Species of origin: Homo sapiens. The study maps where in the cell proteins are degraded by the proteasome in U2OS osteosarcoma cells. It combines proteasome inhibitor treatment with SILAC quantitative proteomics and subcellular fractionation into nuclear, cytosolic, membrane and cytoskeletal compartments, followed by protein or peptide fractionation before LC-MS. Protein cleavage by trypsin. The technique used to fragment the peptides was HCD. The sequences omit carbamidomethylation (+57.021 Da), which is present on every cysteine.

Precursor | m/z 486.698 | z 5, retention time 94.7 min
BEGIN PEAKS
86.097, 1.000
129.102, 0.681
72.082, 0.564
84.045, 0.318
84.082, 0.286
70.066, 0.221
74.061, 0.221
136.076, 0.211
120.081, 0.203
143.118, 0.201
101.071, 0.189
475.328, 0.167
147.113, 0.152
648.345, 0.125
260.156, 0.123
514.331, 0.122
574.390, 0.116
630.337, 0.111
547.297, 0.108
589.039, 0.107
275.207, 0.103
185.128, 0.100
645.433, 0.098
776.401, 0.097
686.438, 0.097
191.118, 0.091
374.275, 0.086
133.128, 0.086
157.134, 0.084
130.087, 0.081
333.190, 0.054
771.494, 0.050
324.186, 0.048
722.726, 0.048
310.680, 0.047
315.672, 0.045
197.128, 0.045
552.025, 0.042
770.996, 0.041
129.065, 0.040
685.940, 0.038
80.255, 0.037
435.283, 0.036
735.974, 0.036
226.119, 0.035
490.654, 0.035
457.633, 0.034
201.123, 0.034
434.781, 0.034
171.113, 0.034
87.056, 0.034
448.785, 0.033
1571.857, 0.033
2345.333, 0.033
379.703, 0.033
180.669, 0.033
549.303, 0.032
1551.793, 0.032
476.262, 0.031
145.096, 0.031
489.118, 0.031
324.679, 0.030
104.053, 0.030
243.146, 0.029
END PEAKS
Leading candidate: AFRTATQLAVNKIKEIAVTVKK (near certain)
Mods: none; Formula: C110H193N31O30; Calculated mass: 2428.4530 Da; Cleavages seen: 13 of 21; Protein match: T-complex protein 1 subunit eta (CCT7, Q99832); Organism: Homo sapiens; Stretches of unproven order: A1-T4, N11-I16
Peak labels:
* 147.113 = y1
* 74.061 = y1²⁺
* 275.207 = y2
* 374.275 = y3
* 475.328 = y4
* 574.390 = y5
* 645.433 = y6
* 685.940 = y12²⁺
* 457.633 = y12³⁺
* 490.654 = y13³⁺
* 770.996 = y14²⁺
* 514.331 = y14³⁺
* 552.025 = y15³⁺
* 476.262 = b4
* 547.297 = b5
* 648.345 = b6
* 324.679 = b6²⁺
* 776.401 = b7
* 129.102 = y1-H2O
* 130.087 = y1-NH3
* 435.283 = y8-H2O²⁺
* 630.337 = b6-H2O
* 315.672 = b6-H2O²⁺
* 379.703 = b7-H2O²⁺
* 191.118 = a2
* 143.118 = int AV-CO
* 157.134 = int LA-CO
* 171.113 = int AV
* 185.128 = int LA
* 201.123 = int VT
* 243.146 = int NK
* 72.082 = Imm-V
* 84.045 = Imm-E-H2O
* 84.082 = Imm-K-NH3
* 86.097 = Imm-L/I
* 87.056 = Imm-N
* 101.071 = Imm-Q
* 120.081 = Imm-F
* 771.494 = y14²⁺+i